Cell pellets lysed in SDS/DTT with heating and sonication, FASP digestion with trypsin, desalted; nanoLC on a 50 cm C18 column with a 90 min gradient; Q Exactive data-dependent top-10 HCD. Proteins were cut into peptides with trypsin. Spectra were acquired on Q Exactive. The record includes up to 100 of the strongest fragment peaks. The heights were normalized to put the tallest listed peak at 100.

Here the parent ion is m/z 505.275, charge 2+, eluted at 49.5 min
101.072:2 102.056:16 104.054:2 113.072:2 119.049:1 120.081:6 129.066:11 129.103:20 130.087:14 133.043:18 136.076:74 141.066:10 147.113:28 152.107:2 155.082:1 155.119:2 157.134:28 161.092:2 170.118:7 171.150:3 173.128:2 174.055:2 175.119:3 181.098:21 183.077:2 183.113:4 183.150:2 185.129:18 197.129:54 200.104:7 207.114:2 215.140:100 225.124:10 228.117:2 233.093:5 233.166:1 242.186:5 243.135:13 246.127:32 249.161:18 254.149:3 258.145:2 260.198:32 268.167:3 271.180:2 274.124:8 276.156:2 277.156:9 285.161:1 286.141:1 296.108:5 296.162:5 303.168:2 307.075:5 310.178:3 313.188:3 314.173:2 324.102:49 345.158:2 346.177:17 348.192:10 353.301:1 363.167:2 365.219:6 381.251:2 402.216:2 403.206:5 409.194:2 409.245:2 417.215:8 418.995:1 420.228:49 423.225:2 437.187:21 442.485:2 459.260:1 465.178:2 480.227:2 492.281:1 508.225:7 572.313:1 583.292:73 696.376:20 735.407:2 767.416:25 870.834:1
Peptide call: ELALYC[+57.0215]IK
Chance of being right: 99%
PTMs: carbamidomethylation on C6 | Monoisotopic mass: 1008.5314 Da | Explained intensity: 75% | Cleavages seen: 6 of 7 | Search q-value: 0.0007 | Protein match: N-acetylglucosamine-6-phosphate deacetylase (HMPREF9195_01385, A0AA87NU25) | Position in protein: 186-193 | Measured neutral mass: 1008.535 Da
Assigned peaks: a1 (102.056), y1-H2O (129.103), y1-NH3 (130.087), imm. C(cam) (133.043), imm. Y (136.076), y1 (147.113), int. LA-CO (157.134), int. LA (185.129), a2 (215.140), b2-H2O (225.124), y2-H2O (242.186), b2 (243.135), int. C[+57.0215]I-CO (246.127), int. LY-CO (249.161), y2 (260.198), int. C[+57.0215]I (274.124), int. LY (277.156), int. YC[+57.0215]-CO (296.108), b3-H2O (296.162), b3 (314.173), int. YC[+57.0215] (324.102), int. ALY (348.192), y3-H2O (402.216), y3-NH3 (403.206), b4-H2O (409.245), y3 (420.228), int. LYC[+57.0215] (437.187), int. ALYC[+57.0215] (508.225), b5-H2O (572.313), y4 (583.292), y5 (696.376), y6 (767.416)